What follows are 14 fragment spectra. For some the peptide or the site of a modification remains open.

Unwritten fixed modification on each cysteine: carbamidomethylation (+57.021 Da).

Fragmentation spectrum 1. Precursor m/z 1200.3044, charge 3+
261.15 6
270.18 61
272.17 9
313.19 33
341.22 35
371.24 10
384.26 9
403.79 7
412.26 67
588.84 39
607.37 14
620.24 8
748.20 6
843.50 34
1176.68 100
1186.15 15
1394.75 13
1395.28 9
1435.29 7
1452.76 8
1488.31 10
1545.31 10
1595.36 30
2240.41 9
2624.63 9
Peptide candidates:
- AVVAAVDADGFNVGQNNGIAANQIIPHVHVHVVPR | 0.60
- something else | 0.40
Neutral mass: 3597.891 Da
Identified fragments:
272.17 → y(2)+ +PR
371.24 → y(3)+ +V
607.37 → y(5)+ +HV
843.50 → y(7)+ +HV
1176.68 → y(10)+ +PHV
588.84 → y(10)++
270.18 → b(3)+ +AVV
341.22 → b(4)+ +A
412.26 → b(5)+ +A
384.26 → a(5)+
313.19 → int(GIAA)

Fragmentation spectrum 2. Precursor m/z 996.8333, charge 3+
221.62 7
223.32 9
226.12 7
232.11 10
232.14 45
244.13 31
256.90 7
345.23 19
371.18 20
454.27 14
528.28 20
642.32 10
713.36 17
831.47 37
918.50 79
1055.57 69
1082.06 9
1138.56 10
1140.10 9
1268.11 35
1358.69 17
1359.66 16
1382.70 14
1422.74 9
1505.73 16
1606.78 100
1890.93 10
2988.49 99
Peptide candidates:
- KDPICVNGTLNAVTFSSEHSGSQTIIGR | 0.90
Mods: only the fixed ones
Intensity explained: 88%
Neutral mass: 2987.478 Da
Identified fragments:
232.14 → y(2)+ +GR
345.23 → y(3)+ +I
831.47 → y(8)+
918.50 → y(9)+ +S
1055.57 → y(10)+ +H
528.28 → y(10)++
1505.73 → y(14)+
1606.78 → y(15)+ +T
1890.93 → y(18)+ +NAV
1138.56 → y(22)++
1268.11 → y(24)++ +CV
244.13 → b(2)+ +KD
454.27 → b(4)+ +PI
713.36 → b(6)+ +CV
642.32 → b(12)++
1382.70 → b(13)+ +V
226.12 → b(2)-H2O+
2988.49 → precursor+
371.18 → int(PIC)

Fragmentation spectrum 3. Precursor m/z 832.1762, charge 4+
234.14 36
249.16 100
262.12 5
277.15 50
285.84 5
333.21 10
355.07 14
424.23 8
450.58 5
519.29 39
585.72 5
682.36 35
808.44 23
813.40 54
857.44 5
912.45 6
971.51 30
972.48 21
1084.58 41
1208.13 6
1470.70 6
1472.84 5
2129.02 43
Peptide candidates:
- YLFFKGTNLLGSTQGTKAELEDVMYWVSK | 0.90
Mods: none
Intensity explained: 83%
Neutral mass: 3324.676 Da
Identified fragments:
234.14 → y(2)+ +SK
333.21 → y(3)+ +V
519.29 → y(4)+ +W
682.36 → y(5)+ +Y
813.40 → y(6)+ +M
912.45 → y(7)+ +V
2129.02 → y(19)+
277.15 → b(2)+ +YL
424.23 → b(3)+ +F
857.44 → b(7)+
971.51 → b(8)+ +N
1084.58 → b(9)+ +L
249.16 → a(2)+

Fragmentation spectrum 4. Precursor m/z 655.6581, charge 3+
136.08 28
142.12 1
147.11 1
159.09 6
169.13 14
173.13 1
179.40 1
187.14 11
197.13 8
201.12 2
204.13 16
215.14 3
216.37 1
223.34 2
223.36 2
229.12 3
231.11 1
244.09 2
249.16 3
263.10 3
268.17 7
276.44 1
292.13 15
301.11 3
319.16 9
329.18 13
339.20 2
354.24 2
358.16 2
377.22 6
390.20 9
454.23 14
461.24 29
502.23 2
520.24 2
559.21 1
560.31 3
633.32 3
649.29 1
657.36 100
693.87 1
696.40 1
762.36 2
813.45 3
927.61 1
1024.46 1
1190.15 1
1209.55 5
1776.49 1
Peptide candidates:
- AGYIDLEFDQGVPVAADGK | 0.99
Mods: none
Intensity explained: 86%
Neutral mass: 1963.952 Da
Identified fragments:
147.11 → y(1)+ +K
204.13 → y(2)+ +G
319.16 → y(3)+ +D
390.20 → y(4)+ +A
461.24 → y(5)+ +A
560.31 → y(6)+ +V
657.36 → y(7)+ +P
329.18 → y(7)++
813.45 → y(9)+ +GV
292.13 → b(3)+ +AGY
520.24 → b(5)+ +ID
633.32 → b(6)+ +L
762.36 → b(7)+ +E
1024.46 → b(9)+ +FD
1209.55 → b(11)+ +QG
502.23 → b(5)-H2O+
169.13 → int(VP-CO)
197.13 → int(VP)
201.12 → int(ID-CO)
229.12 → int(ID)
244.09 → int(DQ)
263.10 → int(FD)
268.17 → int(PVA)
301.11 → int(DQG)
339.20 → int(PVAA)
358.16 → int(DLE)
454.23 → int(PVAAD)
136.08 → Imm-Y

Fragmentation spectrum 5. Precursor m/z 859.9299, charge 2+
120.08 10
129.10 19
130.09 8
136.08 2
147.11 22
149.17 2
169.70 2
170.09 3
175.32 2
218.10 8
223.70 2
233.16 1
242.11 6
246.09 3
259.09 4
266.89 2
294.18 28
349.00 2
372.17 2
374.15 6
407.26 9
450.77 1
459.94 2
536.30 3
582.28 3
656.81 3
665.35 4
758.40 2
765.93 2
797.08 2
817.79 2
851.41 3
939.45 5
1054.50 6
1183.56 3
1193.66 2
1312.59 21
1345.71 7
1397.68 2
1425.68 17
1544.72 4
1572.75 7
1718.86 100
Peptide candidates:
- NMQPNREAIEELFK | 0.99
Mods: none
Intensity explained: 85%
Neutral mass: 1717.845 Da
Identified fragments:
147.11 → y(1)+ +K
294.18 → y(2)+ +F
407.26 → y(3)+ +L
665.35 → y(5)+ +EE
1345.71 → y(11)+
246.09 → b(2)+ +NM
374.15 → b(3)+ +Q
1054.50 → b(9)+
1183.56 → b(10)+ +E
1312.59 → b(11)+ +E
1425.68 → b(12)+ +L
1572.75 → b(13)+ +F
129.10 → y(1)-H2O+
130.09 → y(1)-NH3+
218.10 → a(2)+
1397.68 → a(12)+
851.41 → precursor-NH3++
1718.86 → precursor+
259.09 → int(EE)
372.17 → int(IEE)
120.08 → Imm-F

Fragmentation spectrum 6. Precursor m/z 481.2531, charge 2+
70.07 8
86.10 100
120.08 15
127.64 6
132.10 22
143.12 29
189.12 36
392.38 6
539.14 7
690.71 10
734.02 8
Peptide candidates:
- QASFPELGI | 0.90
Mods: none
Intensity explained: 73%
Neutral mass: 960.492 Da
Identified fragments:
132.10 → y(1)+ +I
189.12 → y(2)+ +G
70.07 → Imm-P
86.10 → Imm-L/I
120.08 → Imm-F

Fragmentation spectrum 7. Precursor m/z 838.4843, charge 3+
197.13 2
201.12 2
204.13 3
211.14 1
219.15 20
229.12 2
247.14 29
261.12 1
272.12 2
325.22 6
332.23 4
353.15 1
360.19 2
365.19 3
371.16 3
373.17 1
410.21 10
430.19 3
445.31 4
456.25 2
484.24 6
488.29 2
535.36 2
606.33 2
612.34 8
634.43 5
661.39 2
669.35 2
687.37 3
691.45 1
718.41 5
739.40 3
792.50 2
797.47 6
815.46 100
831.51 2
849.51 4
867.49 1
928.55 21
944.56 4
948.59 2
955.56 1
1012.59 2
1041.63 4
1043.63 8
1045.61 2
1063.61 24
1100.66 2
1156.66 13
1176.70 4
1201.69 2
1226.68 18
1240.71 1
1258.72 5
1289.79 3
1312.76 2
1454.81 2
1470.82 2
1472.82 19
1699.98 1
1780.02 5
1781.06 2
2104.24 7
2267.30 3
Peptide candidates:
- VFYPVKPIVGTGVDILPGSELKGK | 0.99
Mods: none
Intensity explained: 78%
Neutral mass: 2512.431 Da
Identified fragments:
204.13 → y(2)+ +GK
332.23 → y(3)+ +K
445.31 → y(4)+ +L
661.39 → y(6)+ +SE
718.41 → y(7)+ +G
815.46 → y(8)+ +P
928.55 → y(9)+ +L
1041.63 → y(10)+ +I
1156.66 → y(11)+ +D
1312.76 → y(13)+ +GV
1470.82 → y(15)+ +GT
1780.02 → y(18)+ +PIV
2104.24 → y(21)+ +PVK
2267.30 → y(22)+ +Y
247.14 → b(2)+ +VF
410.21 → b(3)+ +Y
606.33 → b(5)+ +PV
944.56 → b(8)+ +KPI
1043.63 → b(9)+ +V
1100.66 → b(10)+ +G
1201.69 → b(11)+ +T
1258.72 → b(12)+ +G
1472.82 → b(14)+ +VD
1240.71 → b(12)-H2O+
1454.81 → b(14)-H2O+
219.15 → a(2)+
197.13 → int(PV)
201.12 → int(DI-CO)
211.14 → int(PI)
229.12 → int(DI)
261.12 → int(YP)
272.12 → int(GVD)
325.22 → int(PVK)
360.19 → int(YPV)
371.16 → int(PGSE)
373.17 → int(TGVD)
484.24 → int(PGSEL)
488.29 → int(YPVK)
535.36 → int(PVKPI)
612.34 → int(PGSELK)
634.43 → int(PVKPIV)

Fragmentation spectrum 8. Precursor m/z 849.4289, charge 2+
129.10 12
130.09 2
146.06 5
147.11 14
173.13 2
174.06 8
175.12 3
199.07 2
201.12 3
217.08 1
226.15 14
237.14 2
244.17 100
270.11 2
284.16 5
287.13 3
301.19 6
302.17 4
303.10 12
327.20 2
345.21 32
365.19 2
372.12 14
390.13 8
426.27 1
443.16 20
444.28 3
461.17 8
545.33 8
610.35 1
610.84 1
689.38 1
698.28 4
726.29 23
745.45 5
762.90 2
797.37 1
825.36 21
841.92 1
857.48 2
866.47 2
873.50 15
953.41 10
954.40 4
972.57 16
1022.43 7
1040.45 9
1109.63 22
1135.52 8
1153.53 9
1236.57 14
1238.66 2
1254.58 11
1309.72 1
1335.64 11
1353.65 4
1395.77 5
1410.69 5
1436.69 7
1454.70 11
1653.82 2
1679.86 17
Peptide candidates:
- (ac)-MESAQHVQSITVTPK | 0.99
Mods: acetylation on the N-terminus
Intensity explained: 91%
Neutral mass: 1696.843 Da
Identified fragments:
147.11 → y(1)+ +K
244.17 → y(2)+ +P
345.21 → y(3)+ +T
444.28 → y(4)+ +V
545.33 → y(5)+ +T
745.45 → y(7)+ +SI
873.50 → y(8)+ +Q
972.57 → y(9)+ +V
1109.63 → y(10)+ +H
1395.77 → y(13)+ +SAQ
762.90 → y(14)++ +E
174.06 → b(1)+ +(ac)-M
303.10 → b(2)+ +E
390.13 → b(3)+ +S
461.17 → b(4)+ +A
726.29 → b(6)+ +QH
825.36 → b(7)+ +V
953.41 → b(8)+ +Q
1040.45 → b(9)+ +S
1153.53 → b(10)+ +I
1254.58 → b(11)+ +T
1353.65 → b(12)+ +V
1454.70 → b(13)+ +T
129.10 → y(1)-H2O+
130.09 → y(1)-NH3+
226.15 → y(2)-H2O+
327.20 → y(3)-H2O+
426.27 → y(4)-H2O+
610.35 → y(11)-H2O++
610.84 → y(11)-NH3++
689.38 → y(13)-H2O++
372.12 → b(3)-H2O+
443.16 → b(4)-H2O+
1022.43 → b(9)-H2O+
1135.52 → b(10)-H2O+
1236.57 → b(11)-H2O+
1335.64 → b(12)-H2O+
1436.69 → b(13)-H2O+
146.06 → a(1)+
173.13 → int(SI-CO)
199.07 → int(ES-H2O)
201.12 → int(SI)
217.08 → int(ES)
237.14 → int(HV)
284.16 → int(SIT-H2O)
287.13 → int(SAQ)
302.17 → int(SIT)
365.19 → int(QHV)

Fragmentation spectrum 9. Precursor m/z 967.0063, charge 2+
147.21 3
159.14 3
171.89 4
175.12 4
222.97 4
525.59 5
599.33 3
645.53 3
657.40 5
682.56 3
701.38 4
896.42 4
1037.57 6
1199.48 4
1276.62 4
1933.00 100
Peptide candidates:
- (pyro)-QIGYNLSHHKDAGGAIIR | 0.60
- something else | 0.40
Neutral mass: 1931.998 Da
Identified fragments:
175.12 → y(1)+ +R
657.40 → y(7)+
1037.57 → y(10)+ +HKD
896.42 → b(8)+
1276.62 → b(11)+ +HKD

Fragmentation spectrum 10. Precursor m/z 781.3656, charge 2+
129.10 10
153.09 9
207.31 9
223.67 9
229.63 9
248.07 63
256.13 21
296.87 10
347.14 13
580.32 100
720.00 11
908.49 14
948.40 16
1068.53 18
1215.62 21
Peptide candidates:
- SCVFCGASIPQHAK | 0.90
Mods: only the fixed ones
Intensity explained: 72%
Neutral mass: 1560.717 Da
Identified fragments:
580.32 → y(5)+
908.49 → y(9)+
1068.53 → y(10)+ +C
1215.62 → y(11)+ +F
248.07 → b(2)+ +SC
347.14 → b(3)+ +V
129.10 → y(1)-H2O+

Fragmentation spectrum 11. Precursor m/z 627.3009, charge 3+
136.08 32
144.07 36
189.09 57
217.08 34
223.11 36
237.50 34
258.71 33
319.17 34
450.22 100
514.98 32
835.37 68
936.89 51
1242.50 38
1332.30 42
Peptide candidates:
- DTEMLIQTIEQQMSGR | 0.90
Mods: none
Intensity explained: 47%
Neutral mass: 1878.881 Da
Identified fragments:
319.17 → y(3)+ +SGR
450.22 → y(4)+ +M
835.37 → y(7)+ +EQQ
217.08 → b(2)+ +DT
189.09 → a(2)+

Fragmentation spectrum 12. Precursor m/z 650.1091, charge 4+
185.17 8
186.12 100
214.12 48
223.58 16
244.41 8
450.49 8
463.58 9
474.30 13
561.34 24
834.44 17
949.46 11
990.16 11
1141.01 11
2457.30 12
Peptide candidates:
- NVVLEEPIRIITSLADDGTSLVSR | 0.60
- something else | 0.40
Neutral mass: 2596.407 Da
Identified fragments:
474.30 → y(4)+
561.34 → y(5)+ +S
949.46 → y(9)+
214.12 → b(2)+ +NV
186.12 → a(2)+

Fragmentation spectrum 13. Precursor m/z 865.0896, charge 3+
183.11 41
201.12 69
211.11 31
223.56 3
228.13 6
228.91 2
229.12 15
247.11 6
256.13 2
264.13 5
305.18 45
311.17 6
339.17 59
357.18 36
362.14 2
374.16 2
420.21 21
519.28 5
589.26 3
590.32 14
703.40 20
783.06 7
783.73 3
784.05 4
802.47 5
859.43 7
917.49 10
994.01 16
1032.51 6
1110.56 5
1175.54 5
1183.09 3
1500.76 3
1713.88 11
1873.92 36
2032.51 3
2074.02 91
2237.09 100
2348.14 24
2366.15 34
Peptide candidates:
- EVQYSLCGRPENKDDVLAVDGTK | 0.99
Mods: only the fixed ones
Intensity explained: 83%
Neutral mass: 2592.247 Da
Identified fragments:
305.18 → y(3)+ +GTK
420.21 → y(4)+ +D
519.28 → y(5)+ +V
590.32 → y(6)+ +A
703.40 → y(7)+ +L
802.47 → y(8)+ +V
917.49 → y(9)+ +D
1032.51 → y(10)+ +D
1500.76 → y(14)+
1713.88 → y(16)+ +GR
1873.92 → y(17)+ +C
994.01 → y(18)++ +L
2074.02 → y(19)+ +S
2237.09 → y(20)+ +Y
1183.09 → y(21)++ +Q
229.12 → b(2)+ +EV
357.18 → b(3)+ +Q
2348.14 → y(21)-NH3+
211.11 → b(2)-H2O+
339.17 → b(3)-H2O+
589.26 → b(5)-H2O+
201.12 → a(2)+
859.43 → precursor-NH3+++
228.13 → int(VQ)
374.16 → int(CGR)

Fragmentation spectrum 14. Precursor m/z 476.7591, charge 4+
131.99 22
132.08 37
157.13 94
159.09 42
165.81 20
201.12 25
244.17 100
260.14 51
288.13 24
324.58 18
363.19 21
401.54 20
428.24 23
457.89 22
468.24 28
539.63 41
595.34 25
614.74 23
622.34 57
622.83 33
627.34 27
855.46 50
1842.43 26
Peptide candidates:
- TWDGQKGRVESFLRPK | 0.60
- something else | 0.40
Neutral mass: 1903.007 Da
Identified fragments:
244.17 → y(2)+ +PK
539.63 → y(14)+++
288.13 → b(2)+ +TW
260.14 → a(2)+
159.09 → Imm-W

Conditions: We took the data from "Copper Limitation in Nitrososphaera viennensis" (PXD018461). In terms of species, the sample is from Nitrososphaera viennensis EN76. The protein sample was treated with trypsin for digestion. Mass spectrometer: Q Exactive Plus. Fragment peaks have been charge-reduced to 1+ wherever their charge could be determined.